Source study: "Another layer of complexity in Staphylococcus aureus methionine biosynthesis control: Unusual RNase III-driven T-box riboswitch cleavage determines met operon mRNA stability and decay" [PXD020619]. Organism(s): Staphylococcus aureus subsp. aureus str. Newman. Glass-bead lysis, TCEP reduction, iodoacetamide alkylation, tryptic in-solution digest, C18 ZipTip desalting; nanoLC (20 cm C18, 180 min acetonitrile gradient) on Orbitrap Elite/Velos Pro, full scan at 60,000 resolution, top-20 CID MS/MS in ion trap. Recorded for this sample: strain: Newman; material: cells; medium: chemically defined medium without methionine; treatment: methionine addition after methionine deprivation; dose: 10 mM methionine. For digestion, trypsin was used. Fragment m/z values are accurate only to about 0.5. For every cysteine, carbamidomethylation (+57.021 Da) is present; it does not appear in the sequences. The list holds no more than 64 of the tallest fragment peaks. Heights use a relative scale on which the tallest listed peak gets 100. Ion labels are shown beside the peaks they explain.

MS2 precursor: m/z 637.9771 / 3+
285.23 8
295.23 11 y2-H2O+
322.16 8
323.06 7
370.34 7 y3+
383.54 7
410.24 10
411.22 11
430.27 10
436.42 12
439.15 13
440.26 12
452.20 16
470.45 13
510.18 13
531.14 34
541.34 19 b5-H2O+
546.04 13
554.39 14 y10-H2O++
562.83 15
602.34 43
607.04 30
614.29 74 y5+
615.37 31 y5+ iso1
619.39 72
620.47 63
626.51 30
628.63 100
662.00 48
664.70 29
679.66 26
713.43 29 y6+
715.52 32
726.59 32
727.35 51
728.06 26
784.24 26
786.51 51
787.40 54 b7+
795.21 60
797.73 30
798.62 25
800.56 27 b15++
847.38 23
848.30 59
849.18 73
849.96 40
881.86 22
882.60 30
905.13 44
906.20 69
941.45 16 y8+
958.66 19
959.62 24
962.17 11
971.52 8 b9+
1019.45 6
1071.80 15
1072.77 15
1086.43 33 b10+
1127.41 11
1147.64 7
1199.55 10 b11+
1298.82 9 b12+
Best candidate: NVETDEVLADLVEDGQR(+10.01) (moderate)